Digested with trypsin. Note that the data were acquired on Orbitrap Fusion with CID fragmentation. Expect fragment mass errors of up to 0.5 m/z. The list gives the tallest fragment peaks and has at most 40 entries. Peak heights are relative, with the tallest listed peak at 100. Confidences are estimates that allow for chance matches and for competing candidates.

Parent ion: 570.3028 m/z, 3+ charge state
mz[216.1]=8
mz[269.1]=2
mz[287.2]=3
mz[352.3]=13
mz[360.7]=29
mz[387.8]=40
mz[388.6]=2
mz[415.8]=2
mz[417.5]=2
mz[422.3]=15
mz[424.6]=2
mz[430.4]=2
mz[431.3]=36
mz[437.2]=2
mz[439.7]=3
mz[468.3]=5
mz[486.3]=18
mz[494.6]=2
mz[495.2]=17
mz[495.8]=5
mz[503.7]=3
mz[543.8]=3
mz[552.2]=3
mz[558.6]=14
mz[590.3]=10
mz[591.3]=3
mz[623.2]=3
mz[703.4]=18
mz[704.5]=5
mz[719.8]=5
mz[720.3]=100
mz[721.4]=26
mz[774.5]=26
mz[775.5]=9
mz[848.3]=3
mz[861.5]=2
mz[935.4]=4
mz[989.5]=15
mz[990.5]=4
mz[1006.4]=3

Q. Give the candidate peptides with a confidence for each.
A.
* [TMT6plex]-FNVLASQPADFDR, confident

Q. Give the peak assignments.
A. 720.3 y6+, 387.8 b5++, 431.3 b6++, 360.7 y6++, 721.4 y6+ isotope, 774.5 b5+, 486.3 b7-H2O++, 703.4 b4+, 989.5 b7+, 422.3 b6-H2O++, 352.3 b4++ or y6-NH3++, 590.3 b3+, 775.5 b5+ isotope, 468.3 y8++, 704.5 b4+ isotope, 935.4 y8+, 990.5 b7+ isotope, 848.3 y7+, 552.2 y4+, 623.2 y5+, 543.8 b8++, 503.7 y9++, 1006.4 y9+, 591.3 b3+ isotope, 861.5 b6+, 424.6 y7++, 437.2 y3+

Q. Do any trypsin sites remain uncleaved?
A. There are none.